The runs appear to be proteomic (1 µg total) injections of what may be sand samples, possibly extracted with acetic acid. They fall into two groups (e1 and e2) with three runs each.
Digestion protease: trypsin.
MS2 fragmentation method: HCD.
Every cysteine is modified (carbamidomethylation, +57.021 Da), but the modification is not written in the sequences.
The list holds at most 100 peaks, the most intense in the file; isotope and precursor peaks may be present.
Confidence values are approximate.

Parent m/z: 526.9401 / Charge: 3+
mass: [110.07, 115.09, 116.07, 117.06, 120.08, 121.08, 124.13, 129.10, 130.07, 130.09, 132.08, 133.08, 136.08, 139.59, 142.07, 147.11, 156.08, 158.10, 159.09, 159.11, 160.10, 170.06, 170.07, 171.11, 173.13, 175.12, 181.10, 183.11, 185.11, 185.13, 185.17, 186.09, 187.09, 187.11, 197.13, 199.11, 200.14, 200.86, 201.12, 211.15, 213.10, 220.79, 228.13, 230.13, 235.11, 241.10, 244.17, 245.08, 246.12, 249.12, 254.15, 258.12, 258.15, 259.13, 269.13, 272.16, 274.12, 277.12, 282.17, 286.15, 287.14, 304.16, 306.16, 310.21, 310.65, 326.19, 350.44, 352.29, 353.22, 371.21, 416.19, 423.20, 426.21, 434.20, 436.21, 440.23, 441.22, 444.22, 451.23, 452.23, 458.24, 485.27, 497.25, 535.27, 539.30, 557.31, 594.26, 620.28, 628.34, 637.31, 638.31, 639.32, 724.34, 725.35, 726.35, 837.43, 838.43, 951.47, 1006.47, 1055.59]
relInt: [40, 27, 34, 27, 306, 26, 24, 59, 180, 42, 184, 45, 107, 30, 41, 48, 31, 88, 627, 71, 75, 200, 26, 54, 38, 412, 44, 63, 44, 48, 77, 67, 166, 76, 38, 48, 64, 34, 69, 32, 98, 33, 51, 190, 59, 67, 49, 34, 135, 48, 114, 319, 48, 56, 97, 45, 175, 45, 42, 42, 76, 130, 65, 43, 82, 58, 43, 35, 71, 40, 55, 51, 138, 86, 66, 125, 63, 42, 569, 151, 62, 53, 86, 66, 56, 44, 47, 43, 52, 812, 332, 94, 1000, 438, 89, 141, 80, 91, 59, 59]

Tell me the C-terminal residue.
Arginine [R].

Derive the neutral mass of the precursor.
Take the m/z, subtract 1.00728, multiply what remains by 3, and you get 1577.798 Da.

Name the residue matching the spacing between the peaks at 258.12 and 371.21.
The residue mass of leucine or isoleucine (L/I) is 113.08, which matches the gap of 113.09.

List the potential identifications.
WALSVANLSWFER
Probability: 99%

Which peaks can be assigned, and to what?
120.08 [immonium F], 121.08 [immonium F 13C], 159.09 [immonium W], 159.11 [int(SV-CO)], 160.10 [immonium W 13C], 171.11 [int(VA)], 173.13 [int(LS-CO)], 175.12 [y1], 183.11 [int(LS-H2O)], 185.13 [int(AL)], 186.09 [int(AN)], 187.11 [int(SV)], 200.14 [int(NL-CO)], 201.12 [int(LS)], 228.13 [int(NL)], 230.13 [a2], 246.12 [int(SW-CO)], 249.12 [int(FE-CO)], 254.15 [int(ALS-H2O)], 258.12 [b2], 258.15 [int(SVA)], 259.13 [b2 13C], 272.16 [int(ALS)], 274.12 [int(SW)], 277.12 [int(FE)], 286.15 [y2-H2O], 287.14 [y2-NH3], 304.16 [y2], 310.65 [y4-NH3++], 371.21 [b3], 434.20 [y3-NH3], 440.23 [b4-H2O], 451.23 [y3], 452.23 [y3 13C], 458.24 [b4], 539.30 [b5-H2O], 557.31 [b5], 620.28 [y4-NH3], 628.34 [b6], 637.31 [y4], 638.31 [y4 13C], 639.32 [y4 13C2], 724.34 [y5], 725.35 [y5 13C], 726.35 [y5 13C2], 837.43 [y6], 838.43 [y6 13C], 951.47 [y7]